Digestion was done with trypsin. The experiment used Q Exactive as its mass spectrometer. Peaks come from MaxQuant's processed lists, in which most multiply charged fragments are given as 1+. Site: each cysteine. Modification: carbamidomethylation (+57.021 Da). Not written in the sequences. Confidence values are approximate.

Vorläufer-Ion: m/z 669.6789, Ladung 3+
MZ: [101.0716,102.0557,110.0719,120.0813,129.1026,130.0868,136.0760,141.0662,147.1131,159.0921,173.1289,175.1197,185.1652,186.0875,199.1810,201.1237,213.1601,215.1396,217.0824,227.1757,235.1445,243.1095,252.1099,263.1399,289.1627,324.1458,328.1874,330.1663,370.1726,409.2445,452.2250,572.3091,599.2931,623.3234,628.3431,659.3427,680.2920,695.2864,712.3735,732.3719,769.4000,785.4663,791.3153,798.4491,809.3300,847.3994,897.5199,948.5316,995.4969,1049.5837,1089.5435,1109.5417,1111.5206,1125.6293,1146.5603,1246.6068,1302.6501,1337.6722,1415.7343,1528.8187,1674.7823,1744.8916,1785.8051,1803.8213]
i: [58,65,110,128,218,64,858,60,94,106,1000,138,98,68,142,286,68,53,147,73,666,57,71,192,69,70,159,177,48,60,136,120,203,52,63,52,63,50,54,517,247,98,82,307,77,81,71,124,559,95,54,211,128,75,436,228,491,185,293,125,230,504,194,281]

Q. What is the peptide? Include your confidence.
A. YVSEIIGVGGGKDPSEMLR
Confidence in the match: 99%
Next best: none in contention

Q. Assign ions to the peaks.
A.
| m/z | ion |
|---|---|
| 136.0760 | Imm-Y |
| 235.1445 | a2 |
| 732.3719 | y6 |
| 1744.8916 | y17 |
| 1302.6501 | y13 |
| 1146.5603 | y11 |
| 1415.7343 | y14 |
| 263.1399 | b2 |
| 330.1663 | internal-SEI |
| 175.1197 | y1 |
| 1528.8187 | y15 |
| 572.3091 | b12-NH3^2+ |
| 847.3994 | y7 |
| 102.0557 | Imm-E |
| 1089.5435 | y10 |
| 623.3234 | y12^2+ |

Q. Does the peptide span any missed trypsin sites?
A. 1 skipped, after K12.

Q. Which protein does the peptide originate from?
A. Thimet oligopeptidase A, putative (Tb07.8P12.250, Q57U35), residues 649 to 667.

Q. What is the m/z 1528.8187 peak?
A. m/z 1528.8187, ion y15, the last 15 residues (IIGVGGGKDPSEMLR), charge 1+.

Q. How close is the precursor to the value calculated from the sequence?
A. The computed m/z is 669.6787; the error is therefore +0.3 ppm.